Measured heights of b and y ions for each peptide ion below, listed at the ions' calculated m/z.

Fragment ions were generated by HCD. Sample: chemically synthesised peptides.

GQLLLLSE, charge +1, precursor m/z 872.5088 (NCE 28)
186.087 (25.0) [b2]
235.092 (11.0) [y2]
299.171 (100.0) [b3]
348.177 (7.0) [y3]
412.255 (83.0) [b4]
461.261 (8.0) [y4]
525.340 (84.0) [b5]
574.345 (5.0) [y5]
638.424 (32.0) [b6]
687.429 (3.0) [y6]
725.456 (8.0) [b7]

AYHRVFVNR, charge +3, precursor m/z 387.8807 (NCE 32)
175.119 (87.0) [y1]
289.162 (12.0) [y2]
388.230 (100.0) [y3]
395.738 (24.0) [y6++]
464.267 (99.0) [y7++]
535.299 (16.0) [y4]
545.799 (29.0) [y8++]
634.367 (30.0) [y5]

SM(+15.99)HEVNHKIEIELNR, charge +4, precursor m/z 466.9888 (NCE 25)
175.119 (6.7) [y1]
201.627 (6.7) [y3++]
235.075 (6.7) [b2]
289.162 (35.5) [y2]
322.690 (4.4) [y5++]
384.556 (4.4) [y9+++]
402.246 (100.0) [y3]
407.861 (6.7) [b10+++]
422.570 (4.4) [y10+++]
445.556 (17.8) [b11+++]
488.570 (17.8) [b12+++]
490.224 (4.4) [b8++]
498.607 (4.4) [y12+++]
501.176 (6.7) [b4]
507.801 (6.7) [y8++]
526.264 (4.4) [b13+++]
531.289 (66.7) [y4]
544.294 (51.1) [y13+++]
546.766 (4.4) [b9++]
576.330 (11.1) [y9++]
593.305 (2.2) [y14+++]
600.245 (4.4) [b5]
611.288 (40.0) [b10++]
633.352 (6.7) [y10++]
644.373 (11.1) [y5]
667.830 (15.6) [b11++]
732.351 (13.3) [b12++]
773.415 (4.4) [y6]
886.499 (4.4) [y7]

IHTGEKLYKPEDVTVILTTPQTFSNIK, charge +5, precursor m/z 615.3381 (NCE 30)
147.113 (12.0) [y1]
251.150 (36.0) [b2]
260.197 (4.0) [y2]
352.198 (7.0) [b3]
374.240 (2.0) [y3]
390.224 (1.0) [b7++]
461.272 (16.0) [y4]
467.753 (100.0) [y8++]
471.245 (4.0) [b12+++]
471.756 (1.0) [b8++]
504.268 (2.0) [b13+++]
518.277 (9.0) [y9++]
535.803 (3.0) [b9++]
537.951 (8.0) [b14+++]
570.974 (5.0) [b15+++]
608.340 (25.0) [y5]
666.357 (5.0) [b6]
706.364 (10.0) [b12++]
709.388 (56.0) [y6]
755.899 (12.0) [b13++]
765.414 (6.0) [y20+++]
779.441 (2.0) [b7]
806.422 (41.0) [b14++]
837.446 (18.0) [y7]
855.957 (61.0) [b15++]
912.499 (30.0) [b16++]
934.499 (59.0) [y8]
942.504 (8.0) [b8]
969.041 (4.0) [b17++]
1035.547 (4.0) [y9]
1070.599 (6.0) [b9]
1136.595 (4.0) [y10]

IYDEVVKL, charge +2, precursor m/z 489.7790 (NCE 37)
132.102 (5.0) [y1]
260.197 (100.0) [y2]
277.155 (9.0) [b2]
359.265 (31.0) [y3]
392.182 (9.0) [b3]
458.334 (7.0) [y4]
521.224 (4.0) [b4]
587.376 (9.0) [y5]
702.403 (20.0) [y6]
847.456 (2.0) [b7]
865.467 (16.0) [y7]